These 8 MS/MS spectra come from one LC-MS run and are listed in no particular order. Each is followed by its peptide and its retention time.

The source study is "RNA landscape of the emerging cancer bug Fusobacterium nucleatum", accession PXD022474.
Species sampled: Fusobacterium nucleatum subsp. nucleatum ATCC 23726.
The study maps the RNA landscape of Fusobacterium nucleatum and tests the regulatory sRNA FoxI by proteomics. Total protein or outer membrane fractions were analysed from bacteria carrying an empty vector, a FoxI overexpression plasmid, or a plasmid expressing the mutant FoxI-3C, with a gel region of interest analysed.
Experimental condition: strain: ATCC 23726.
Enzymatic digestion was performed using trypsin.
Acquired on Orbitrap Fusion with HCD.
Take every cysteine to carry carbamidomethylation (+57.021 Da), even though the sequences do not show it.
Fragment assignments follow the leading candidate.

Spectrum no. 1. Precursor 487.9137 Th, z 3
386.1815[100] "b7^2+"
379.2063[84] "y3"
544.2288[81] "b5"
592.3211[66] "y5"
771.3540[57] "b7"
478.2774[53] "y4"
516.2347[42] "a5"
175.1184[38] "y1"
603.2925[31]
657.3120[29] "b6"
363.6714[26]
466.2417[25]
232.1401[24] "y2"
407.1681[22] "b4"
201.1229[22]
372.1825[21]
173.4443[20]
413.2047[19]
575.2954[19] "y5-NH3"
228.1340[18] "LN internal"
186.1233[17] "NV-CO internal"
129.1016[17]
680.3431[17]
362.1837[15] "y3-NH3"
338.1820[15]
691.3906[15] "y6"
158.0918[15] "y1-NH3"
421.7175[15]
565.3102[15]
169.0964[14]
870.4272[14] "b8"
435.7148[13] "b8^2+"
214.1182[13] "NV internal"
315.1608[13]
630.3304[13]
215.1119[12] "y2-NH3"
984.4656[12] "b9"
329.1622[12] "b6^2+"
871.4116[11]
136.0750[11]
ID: [Gln->pyro-Glu]-QTGHHLNVNVFGR
ID confidence: fairly confident, 90%
RT: 25.9 min

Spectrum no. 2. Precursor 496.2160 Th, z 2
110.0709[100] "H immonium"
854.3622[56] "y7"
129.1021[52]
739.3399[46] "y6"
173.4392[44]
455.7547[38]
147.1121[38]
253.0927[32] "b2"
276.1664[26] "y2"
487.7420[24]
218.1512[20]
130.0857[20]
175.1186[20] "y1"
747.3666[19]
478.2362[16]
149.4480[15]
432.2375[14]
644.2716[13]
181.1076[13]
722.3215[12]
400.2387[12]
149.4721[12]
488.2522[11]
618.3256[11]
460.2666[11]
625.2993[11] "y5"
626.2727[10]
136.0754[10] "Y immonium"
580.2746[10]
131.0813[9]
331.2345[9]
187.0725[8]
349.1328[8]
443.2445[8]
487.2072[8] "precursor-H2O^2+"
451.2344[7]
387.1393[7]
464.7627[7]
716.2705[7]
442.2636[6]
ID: HDNGYETR
ID confidence: confident, 99%
RT: 14.1 min

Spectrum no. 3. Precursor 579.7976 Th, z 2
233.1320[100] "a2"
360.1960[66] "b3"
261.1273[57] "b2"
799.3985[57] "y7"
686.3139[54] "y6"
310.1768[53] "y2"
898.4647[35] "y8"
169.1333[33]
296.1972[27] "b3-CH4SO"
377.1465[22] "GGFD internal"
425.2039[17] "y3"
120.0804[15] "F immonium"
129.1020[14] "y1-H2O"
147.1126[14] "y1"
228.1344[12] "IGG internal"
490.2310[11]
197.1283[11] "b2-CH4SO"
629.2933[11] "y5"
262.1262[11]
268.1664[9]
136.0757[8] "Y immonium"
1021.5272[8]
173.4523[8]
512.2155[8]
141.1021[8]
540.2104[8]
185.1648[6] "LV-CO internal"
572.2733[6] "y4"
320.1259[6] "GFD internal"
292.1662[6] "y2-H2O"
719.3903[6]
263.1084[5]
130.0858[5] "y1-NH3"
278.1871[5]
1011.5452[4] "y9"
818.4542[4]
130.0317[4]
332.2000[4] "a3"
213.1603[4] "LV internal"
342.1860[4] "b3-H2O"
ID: M[Oxidation]LVIGGFDYK
ID confidence: confident, 99%
RT: 30.5 min

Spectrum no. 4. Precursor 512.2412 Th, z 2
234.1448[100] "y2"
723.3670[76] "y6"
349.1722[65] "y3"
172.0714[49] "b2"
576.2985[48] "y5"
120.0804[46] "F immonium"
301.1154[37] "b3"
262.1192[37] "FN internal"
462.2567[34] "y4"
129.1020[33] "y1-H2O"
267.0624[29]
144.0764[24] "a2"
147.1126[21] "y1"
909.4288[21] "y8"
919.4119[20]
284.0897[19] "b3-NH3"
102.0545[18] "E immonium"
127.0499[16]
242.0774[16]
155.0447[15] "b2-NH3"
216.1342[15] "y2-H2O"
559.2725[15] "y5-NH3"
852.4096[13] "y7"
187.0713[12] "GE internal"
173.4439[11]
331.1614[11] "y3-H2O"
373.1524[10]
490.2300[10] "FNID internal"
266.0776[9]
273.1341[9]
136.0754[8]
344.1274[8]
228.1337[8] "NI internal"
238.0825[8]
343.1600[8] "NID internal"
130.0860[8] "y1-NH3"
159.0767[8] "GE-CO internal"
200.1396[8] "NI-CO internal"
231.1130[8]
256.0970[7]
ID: NGEFNIDSK
ID confidence: confident, 99%
RT: 23.1 min

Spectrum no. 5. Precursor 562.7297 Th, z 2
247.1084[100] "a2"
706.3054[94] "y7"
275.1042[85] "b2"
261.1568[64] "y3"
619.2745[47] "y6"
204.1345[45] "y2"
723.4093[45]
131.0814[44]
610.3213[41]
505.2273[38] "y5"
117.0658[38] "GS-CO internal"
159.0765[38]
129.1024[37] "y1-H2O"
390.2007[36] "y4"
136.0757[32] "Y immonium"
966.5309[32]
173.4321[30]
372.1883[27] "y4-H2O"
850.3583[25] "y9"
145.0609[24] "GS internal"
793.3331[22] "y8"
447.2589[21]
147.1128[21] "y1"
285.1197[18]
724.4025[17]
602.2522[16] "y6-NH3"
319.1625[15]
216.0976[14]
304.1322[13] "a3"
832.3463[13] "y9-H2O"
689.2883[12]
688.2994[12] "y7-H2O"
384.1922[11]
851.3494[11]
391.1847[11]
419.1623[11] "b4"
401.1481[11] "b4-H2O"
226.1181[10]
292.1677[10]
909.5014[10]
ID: [Gln->pyro-Glu]-QYGSSNDEGGK
ID confidence: confident, 99%
RT: 18.2 min

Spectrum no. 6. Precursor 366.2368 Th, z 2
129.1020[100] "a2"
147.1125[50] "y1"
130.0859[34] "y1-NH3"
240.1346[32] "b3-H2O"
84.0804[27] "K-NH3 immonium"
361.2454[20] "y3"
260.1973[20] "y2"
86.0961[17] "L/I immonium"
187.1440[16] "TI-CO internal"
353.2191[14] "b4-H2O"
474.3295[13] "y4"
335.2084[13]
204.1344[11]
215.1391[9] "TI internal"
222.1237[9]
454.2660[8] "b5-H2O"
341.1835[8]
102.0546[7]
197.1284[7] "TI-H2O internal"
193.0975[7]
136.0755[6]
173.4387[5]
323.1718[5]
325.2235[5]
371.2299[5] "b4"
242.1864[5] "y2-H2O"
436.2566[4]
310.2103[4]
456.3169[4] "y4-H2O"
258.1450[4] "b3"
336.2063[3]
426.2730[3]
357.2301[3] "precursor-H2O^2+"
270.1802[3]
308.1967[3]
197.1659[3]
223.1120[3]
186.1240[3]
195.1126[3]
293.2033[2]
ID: VGTITLK
ID confidence: fairly confident, 90%
RT: 18.4 min

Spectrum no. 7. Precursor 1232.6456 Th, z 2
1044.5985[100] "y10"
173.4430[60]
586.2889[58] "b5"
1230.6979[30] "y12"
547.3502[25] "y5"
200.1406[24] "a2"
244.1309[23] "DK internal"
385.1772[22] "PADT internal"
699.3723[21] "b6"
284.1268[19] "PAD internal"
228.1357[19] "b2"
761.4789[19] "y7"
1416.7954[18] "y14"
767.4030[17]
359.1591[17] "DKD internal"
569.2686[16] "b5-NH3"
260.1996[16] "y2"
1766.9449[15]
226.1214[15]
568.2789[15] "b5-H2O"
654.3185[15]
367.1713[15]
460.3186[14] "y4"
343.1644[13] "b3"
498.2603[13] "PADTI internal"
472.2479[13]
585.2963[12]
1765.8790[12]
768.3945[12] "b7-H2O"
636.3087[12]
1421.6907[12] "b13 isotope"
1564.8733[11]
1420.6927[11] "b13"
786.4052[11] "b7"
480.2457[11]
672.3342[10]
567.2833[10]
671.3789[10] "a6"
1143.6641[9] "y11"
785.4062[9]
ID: NIDKDISDFSVSVPADTISSIIK
ID confidence: confident, 99%
RT: 34.9 min

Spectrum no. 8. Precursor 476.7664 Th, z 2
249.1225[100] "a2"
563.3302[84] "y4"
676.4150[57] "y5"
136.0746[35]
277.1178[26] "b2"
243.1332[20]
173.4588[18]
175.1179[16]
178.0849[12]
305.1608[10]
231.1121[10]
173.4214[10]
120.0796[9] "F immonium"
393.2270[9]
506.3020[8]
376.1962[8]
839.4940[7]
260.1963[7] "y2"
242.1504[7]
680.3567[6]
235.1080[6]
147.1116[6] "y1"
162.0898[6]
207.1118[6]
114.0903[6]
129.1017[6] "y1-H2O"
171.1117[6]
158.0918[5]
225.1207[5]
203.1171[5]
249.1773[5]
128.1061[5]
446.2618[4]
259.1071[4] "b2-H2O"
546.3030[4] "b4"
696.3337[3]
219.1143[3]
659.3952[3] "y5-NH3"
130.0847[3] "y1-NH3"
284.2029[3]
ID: EFLRM[Oxidation]IK
ID confidence: fairly confident, 95%
RT: 33.7 min